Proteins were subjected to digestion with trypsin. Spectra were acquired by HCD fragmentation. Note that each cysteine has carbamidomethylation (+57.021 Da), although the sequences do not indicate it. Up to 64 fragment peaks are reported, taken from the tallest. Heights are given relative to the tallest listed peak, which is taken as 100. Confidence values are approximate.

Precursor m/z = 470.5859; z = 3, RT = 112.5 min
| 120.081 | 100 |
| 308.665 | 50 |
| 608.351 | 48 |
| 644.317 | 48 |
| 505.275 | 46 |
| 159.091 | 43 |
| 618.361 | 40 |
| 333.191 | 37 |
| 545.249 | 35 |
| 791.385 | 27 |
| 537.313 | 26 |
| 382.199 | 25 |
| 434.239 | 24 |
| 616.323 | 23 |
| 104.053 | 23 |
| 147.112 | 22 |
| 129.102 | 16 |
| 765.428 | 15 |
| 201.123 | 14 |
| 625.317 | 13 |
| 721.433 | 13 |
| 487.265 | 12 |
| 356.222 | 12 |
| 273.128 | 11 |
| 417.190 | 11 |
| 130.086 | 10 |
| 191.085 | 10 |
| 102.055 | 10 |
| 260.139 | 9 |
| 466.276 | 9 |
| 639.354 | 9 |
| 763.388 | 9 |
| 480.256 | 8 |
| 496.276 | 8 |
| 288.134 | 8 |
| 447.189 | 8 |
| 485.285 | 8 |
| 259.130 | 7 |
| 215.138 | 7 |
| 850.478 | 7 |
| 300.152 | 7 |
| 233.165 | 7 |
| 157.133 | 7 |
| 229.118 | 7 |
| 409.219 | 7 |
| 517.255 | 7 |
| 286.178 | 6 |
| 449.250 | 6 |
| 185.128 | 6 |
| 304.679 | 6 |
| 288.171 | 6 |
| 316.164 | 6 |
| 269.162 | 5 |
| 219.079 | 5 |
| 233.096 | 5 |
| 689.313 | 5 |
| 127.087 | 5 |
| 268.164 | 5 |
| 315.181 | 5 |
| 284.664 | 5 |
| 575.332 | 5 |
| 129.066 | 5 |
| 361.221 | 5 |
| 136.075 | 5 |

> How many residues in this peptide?
12 amino acid residues.

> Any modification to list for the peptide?
Yes, list oxidation on M1.

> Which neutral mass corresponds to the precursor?
Neutral mass: 1408.736 Da; formula: (m/z − 1.00728) × 3.

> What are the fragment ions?
102.06 → imm E
104.05 → imm M
129.10 → y1-H2O+
130.09 → y1-NH3+
136.08 → imm Y
147.11 → y1+
191.09 → a2+
219.08 → b2+
268.16 → b3-CH4SO+
269.16 → y4++
300.15 → int ALD
304.68 → y5++
361.22 → y6++
447.19 → b4+
449.25 → y3-NH3+
466.28 → y3+
496.28 → b5-CH4SO+
537.31 → y4+
608.35 → y5+
625.32 → b6-CH4SO+
689.31 → b6+
721.43 → y6+
850.48 → y7+

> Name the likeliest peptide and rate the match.
1. M(ox)ALDIEIAAYRK (99%)
Further peaks fit a co-eluting peptide: MERQVFLATWK, 3+, precursor 470.25. Ions: y2+ 333.19, b3+ 417.19, y3+ 434.24, y4+ 505.28, b4+ 545.25, y5+ 618.36, b5+ 644.32, y6+ 765.43, b6+ 791.39